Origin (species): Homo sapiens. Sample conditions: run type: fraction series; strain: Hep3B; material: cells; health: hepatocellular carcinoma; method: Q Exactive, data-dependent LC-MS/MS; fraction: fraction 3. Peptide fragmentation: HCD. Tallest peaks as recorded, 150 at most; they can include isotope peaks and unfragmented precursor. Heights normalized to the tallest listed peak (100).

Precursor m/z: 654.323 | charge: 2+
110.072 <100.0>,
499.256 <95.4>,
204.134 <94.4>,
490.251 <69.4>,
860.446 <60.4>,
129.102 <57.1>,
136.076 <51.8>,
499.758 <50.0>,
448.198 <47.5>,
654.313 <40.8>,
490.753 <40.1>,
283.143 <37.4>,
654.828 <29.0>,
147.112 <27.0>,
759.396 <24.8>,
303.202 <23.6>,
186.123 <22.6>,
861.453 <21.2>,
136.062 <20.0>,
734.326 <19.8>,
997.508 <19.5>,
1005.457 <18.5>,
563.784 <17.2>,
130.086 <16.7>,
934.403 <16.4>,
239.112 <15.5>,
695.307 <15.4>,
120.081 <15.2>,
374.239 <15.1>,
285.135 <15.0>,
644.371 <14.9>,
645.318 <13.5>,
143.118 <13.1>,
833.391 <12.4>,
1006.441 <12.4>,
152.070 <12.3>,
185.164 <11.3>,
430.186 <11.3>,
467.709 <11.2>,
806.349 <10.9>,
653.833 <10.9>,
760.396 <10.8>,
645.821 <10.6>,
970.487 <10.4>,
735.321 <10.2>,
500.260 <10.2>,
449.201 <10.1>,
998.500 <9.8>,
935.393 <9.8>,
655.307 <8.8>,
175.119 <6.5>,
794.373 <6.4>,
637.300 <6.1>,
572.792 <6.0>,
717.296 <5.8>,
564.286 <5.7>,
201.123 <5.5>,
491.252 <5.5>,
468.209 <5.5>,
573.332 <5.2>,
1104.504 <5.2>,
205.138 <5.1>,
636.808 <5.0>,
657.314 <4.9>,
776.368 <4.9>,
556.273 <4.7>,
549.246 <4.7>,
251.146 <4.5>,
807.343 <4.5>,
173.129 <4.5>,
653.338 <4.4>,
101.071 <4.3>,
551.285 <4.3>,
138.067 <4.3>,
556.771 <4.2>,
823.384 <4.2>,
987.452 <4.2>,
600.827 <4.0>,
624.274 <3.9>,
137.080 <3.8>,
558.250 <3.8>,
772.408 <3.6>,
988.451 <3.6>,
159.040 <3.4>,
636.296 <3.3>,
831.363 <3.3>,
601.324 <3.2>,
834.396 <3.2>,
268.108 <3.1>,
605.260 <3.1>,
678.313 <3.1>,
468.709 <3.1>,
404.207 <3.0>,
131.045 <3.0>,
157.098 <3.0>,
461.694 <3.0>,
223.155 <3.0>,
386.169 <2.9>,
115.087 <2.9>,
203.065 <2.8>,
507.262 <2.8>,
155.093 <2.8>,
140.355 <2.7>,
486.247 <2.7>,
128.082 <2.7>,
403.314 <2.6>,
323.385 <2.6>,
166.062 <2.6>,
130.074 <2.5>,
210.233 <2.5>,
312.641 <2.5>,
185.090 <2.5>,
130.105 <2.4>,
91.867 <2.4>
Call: YFHTDAAQAVGK (99%)
Modified residues: none
Chemical formula: C59H86N16O18
Calculated monoisotopic mass: 1306.6306 Da
Matched intensity: 73%
Order not fixed by the main ion series: none
Annotation:
imm. H 110.072
y10²⁺ 499.256
y2 204.134
y10-H2O²⁺ 490.251
y9 860.446
y1-H2O 129.102
imm. Y 136.076
y10²⁺+i 499.758
b3 448.198
y10-H2O²⁺+i 490.753
a2 283.143
y1 147.112
y8 759.396
y3 303.202
y2-H2O 186.123
y9+i 861.453
y10 997.508
b9 1005.457
y11-H2O²⁺ 563.784
y1-NH3 130.086
b8 934.403
internal HT 239.112
imm. F 120.081
y4 374.239
internal FH 285.135
y7 644.371
prec-H2O²⁺ 645.318
b3-H2O 430.186
b8²⁺ 467.709
b7 806.349
y8+i 760.396
prec-H2O²⁺+i 645.821
y10²⁺+2i 500.260
b3+i 449.201
y11²⁺ 572.792
b6-H2O 717.296
y11-H2O²⁺+i 564.286
y10-H2O²⁺+2i 491.252
b8²⁺+i 468.209
y6 573.332
b10 1104.504
y2+i 205.138
b4 549.246
imm. Q 101.071
imm. Y+i 137.080
b8²⁺+2i 468.709
internal VG 157.098
internal DAAQ 386.169
y1-H2O+i 130.105